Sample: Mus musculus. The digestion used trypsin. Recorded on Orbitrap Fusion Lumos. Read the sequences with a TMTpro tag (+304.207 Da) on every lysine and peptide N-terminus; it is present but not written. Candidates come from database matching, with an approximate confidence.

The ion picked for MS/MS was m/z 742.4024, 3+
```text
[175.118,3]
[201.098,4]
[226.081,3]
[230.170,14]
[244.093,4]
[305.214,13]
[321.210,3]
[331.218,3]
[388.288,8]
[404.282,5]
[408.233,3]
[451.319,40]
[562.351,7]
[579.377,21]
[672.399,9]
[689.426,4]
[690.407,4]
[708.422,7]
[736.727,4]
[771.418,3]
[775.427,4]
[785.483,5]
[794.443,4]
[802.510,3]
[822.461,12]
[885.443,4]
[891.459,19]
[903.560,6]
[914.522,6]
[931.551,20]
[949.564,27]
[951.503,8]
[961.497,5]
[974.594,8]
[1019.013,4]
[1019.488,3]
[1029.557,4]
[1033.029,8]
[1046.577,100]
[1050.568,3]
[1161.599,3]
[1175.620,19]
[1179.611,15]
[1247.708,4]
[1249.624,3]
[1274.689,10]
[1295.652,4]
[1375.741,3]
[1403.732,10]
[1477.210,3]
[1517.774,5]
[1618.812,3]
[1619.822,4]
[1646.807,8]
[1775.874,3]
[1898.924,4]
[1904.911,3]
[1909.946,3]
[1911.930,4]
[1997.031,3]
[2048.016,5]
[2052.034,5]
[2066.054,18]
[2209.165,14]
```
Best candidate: VRELEN(deam)EVENEQK
Conf.: 99%
PTMs: deamidation on N6; Elemental formula: C82[13C]14H159N21[15N]4O34; Monoisotopic mass: 2224.1832 Da; Error: +1.0 ppm; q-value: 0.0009; Measured neutral mass: 2224.185 Da; Order taken from the database: R2-E3
Matched peaks: int(EN-H2O) = 226.081 | int(EN) = 244.093 | cleaved tag = 305.214 | b1 = 404.282 | y1 = 451.319 | y2-NH3 = 562.351 | y2 = 579.377 | b3-NH3 = 672.399 | b3 = 689.426 | y3-H2O = 690.407 | y3 = 708.422 | p-NH3+++ = 736.727 | b4-NH3 = 785.483 | b4 = 802.510 | y4 = 822.461 | a5 = 903.560 | b5-NH3 = 914.522 | b5 = 931.551 | y5 = 951.503 | b6-NH3 = 1029.557 | b6 = 1046.577 | y6 = 1050.568 | y7-H2O = 1161.599 | b7 = 1175.620 | y7 = 1179.611 | b8 = 1274.689 | a9 = 1375.741 | b9 = 1403.732 | b10 = 1517.774 | a11 = 1618.812 | a11 iso1 = 1619.822 | b11 = 1646.807